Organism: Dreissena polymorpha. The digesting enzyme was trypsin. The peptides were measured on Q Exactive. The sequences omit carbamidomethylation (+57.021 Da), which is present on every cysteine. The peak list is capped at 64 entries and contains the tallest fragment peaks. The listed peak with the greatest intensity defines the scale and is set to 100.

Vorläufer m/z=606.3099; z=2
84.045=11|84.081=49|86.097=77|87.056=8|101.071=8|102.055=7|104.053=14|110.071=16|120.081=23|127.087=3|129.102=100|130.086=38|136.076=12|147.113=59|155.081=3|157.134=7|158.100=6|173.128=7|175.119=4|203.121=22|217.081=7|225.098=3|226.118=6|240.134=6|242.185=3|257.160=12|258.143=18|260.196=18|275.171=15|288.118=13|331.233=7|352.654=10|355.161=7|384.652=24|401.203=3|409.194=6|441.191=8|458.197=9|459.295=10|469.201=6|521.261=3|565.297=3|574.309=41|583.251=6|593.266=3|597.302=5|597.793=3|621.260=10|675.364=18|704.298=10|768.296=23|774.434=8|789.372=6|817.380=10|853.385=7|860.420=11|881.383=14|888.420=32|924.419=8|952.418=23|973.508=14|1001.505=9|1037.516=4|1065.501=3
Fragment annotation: 147.113 = y1, 260.196 = y2, 331.233 = y3, 458.197 = b4, 621.260 = b5, 768.296 = b6, 384.652 = b6++, 881.383 = b7, 441.191 = b7++, 952.418 = b8, 1065.501 = b9, 129.102 = y1-H2O, 130.086 = y1-NH3, 242.185 = y2-H2O, 704.298 = b6-CH4SO, 817.380 = b7-CH4SO, 888.420 = b8-CH4SO, 1001.505 = b9-CH4SO, 102.055 = a1, 593.266 = a5, 853.385 = a7, 924.419 = a8, 574.309 = parent-CH4SO++, 597.302 = parent-H2O++, 597.793 = parent-NH3++, 84.045 = E-H2O immonium, 84.081 = K-NH3 immonium, 86.097 = L/I immonium, 104.053 = M immonium, 136.076 = Y immonium
Candidate: ERGDYM(+15.99)LAIK (firm)
Mods: oxidation on M6
Elemental formula: C52H86N14O17S
Precursor error: +3.0 ppm
Share of listed intensity explained: 68%
Backbone bonds with an ion: 6 of 9
Precursor neutral mass: 1210.605 Da
Order not shown by the fragments: E1-D4